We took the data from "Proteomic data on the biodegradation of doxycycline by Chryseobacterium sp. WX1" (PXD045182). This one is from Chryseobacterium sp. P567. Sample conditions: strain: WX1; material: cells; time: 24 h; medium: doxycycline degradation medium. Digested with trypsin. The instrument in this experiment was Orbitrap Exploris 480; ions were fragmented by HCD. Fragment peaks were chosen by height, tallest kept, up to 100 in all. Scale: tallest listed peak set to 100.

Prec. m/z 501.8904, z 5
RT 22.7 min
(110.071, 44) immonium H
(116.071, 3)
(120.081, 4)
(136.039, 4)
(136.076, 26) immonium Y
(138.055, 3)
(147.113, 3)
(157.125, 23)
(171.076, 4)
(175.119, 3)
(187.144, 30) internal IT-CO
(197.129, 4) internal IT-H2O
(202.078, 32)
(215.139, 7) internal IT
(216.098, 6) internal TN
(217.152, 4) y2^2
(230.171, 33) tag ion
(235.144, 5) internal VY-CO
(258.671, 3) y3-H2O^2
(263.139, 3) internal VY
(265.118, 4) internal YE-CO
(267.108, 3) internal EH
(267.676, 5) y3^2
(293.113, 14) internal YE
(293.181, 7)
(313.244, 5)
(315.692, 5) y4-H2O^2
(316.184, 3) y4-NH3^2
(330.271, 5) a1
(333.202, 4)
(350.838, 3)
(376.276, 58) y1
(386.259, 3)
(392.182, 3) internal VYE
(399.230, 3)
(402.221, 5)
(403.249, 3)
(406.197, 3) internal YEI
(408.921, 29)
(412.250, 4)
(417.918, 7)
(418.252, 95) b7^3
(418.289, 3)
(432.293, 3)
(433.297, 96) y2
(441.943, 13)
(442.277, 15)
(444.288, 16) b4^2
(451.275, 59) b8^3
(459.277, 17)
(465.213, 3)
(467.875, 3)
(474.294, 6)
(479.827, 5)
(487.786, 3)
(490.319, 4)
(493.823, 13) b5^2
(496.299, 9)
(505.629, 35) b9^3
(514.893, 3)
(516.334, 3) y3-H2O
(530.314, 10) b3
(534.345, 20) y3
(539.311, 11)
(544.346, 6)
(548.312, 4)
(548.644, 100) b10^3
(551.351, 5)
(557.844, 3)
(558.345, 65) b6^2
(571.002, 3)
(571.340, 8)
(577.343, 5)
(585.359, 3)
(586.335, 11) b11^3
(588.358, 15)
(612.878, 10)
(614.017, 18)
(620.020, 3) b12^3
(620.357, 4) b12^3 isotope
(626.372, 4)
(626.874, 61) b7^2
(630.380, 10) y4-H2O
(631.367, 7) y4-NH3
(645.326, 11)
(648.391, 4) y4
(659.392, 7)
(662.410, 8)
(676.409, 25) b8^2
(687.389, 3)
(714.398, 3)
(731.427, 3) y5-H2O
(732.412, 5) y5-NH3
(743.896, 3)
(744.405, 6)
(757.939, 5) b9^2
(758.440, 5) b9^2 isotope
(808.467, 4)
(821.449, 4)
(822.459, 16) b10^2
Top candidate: (tmt)-KGDK(tmt)VEHVYEITNTGK(tmt)
Reliability: very likely
Alternative assignments: K(tmt)GDK(tmt)VEHVYEITNTGK(tmt), long shot
These differ only in where the modification sits.
Modified residues: a TMT 6/10/11-plex tag on the N-terminus, a TMT 6/10/11-plex tag on K4 and a TMT 6/10/11-plex tag on K16; Chemical formula: C103[13C]12H188N25[15N]3O33; Calculated mass: 2504.4207 Da; Error: -2.0 ppm; Bonds covered: 13 of 15